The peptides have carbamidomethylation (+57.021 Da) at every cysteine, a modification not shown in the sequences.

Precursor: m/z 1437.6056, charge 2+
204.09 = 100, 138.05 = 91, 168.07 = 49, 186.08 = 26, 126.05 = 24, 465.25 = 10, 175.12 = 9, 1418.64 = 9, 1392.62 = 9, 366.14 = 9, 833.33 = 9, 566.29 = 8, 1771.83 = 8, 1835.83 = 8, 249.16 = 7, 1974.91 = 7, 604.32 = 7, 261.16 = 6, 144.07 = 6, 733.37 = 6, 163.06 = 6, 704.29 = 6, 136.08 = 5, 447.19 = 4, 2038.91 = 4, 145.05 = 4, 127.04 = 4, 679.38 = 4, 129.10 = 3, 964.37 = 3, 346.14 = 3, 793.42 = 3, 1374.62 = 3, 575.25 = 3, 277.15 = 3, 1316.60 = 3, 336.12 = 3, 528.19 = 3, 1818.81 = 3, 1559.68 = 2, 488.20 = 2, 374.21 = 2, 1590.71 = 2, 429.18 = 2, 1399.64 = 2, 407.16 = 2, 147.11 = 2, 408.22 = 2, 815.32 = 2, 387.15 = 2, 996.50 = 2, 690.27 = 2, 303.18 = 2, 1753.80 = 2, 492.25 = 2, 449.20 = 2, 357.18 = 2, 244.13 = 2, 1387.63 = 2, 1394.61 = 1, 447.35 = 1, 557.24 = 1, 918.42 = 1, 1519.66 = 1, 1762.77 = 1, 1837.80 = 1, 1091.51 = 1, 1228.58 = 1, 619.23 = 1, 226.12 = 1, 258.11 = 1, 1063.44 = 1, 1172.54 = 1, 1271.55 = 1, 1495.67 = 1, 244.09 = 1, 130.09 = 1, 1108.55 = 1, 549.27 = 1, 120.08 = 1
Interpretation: LYGDAGSMTM(+15.99)NLTGFNK, glycosylated (about 1038 Da of glycan, composition uncertain)
Probability: 0.90
Other candidates: none in contention
Observed mass: 2873.197 Da
Assigned peaks: 147.11 = y1+; 261.16 = y2+; 408.22 = y3+; 465.25 = y4+; 566.29 = y5+; 679.38 = y6+; 793.42 = y7+; 1172.54 = y10+; 1316.60 = y12+; 1387.63 = y13+; 1559.68 = y15+; 277.15 = b2+; 449.20 = b4+; 129.10 = y1-H2O+; 130.09 = y1-NH3+; 244.13 = y2-NH3+; 549.27 = y5-NH3+; 1108.55 = y10-CH4SO+; 249.16 = a2+; 138.05 = HexNAc fragment; 144.07 = HexNAc fragment; 168.07 = HexNAc-2H2O; 186.08 = HexNAc-H2O; 204.09 = HexNAc; 366.14 = HexHexNAc; 528.19 = Hex2HexNAc; 918.42 = Y0++; 1835.83 = Y0+; 2038.91 = Y1+; 244.09 = internal-GDA; 336.12 = internal-YGD; 407.16 = internal-YGDA; 120.08 = F immonium; 136.08 = Y immonium

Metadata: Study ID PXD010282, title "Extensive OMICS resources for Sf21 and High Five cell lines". Organisms in this study: Spodoptera frugiperda and Trichoplusia ni. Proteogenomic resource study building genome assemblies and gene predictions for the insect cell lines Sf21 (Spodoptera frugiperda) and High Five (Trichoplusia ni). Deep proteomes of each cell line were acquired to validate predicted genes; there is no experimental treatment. Conditions of this sample: strain: Sf21; material: cells; extract: tryptic peptides, high pH reversed-phase prefractionated; method: MaxQuant Andromeda peak list, HCD FTMS. Peptides were produced with trypsin as the protease. Processing: isotope clusters collapsed and converted to charge 1; other peaks left as measured.